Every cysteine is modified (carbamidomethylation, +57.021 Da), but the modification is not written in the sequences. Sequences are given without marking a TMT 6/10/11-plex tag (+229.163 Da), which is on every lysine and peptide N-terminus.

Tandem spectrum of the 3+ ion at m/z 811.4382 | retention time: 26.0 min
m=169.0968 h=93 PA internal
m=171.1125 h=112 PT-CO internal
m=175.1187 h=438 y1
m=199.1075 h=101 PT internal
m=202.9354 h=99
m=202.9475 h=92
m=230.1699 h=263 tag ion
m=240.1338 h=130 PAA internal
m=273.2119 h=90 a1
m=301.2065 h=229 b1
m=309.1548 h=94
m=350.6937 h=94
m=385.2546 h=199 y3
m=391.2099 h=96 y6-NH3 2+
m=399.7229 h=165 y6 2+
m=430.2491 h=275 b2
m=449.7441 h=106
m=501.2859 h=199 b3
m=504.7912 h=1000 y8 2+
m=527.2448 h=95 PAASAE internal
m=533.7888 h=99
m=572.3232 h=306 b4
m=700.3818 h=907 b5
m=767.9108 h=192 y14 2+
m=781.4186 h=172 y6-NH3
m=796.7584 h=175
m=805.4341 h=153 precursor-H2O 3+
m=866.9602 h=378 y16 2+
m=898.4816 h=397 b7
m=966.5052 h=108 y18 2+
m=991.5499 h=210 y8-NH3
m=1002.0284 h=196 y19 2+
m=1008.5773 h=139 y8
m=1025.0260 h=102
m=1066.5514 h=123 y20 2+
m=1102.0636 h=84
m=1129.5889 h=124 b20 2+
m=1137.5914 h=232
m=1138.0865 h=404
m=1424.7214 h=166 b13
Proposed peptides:
1. AEAAQPTPAASAEPLPCRPLR (0.99)
Modifications: only the fixed ones
Elemental formula: C102[13C]4H175N30[15N]O32S
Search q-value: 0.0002
Precursor neutral mass: 2431.293 Da

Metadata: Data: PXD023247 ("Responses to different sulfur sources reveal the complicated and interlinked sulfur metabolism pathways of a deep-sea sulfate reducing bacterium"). The sample was taken from Oceanidesulfovibrio marinus. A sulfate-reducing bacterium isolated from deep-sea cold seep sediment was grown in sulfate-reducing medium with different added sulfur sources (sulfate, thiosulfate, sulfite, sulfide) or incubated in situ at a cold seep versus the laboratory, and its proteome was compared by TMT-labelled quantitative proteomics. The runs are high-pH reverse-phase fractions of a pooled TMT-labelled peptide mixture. The sample: run type: fraction series; strain: CS1; material: cells. The peptides come from proteins digested with trypsin. Instrument = Q Exactive Plus; fragmentation = HCD.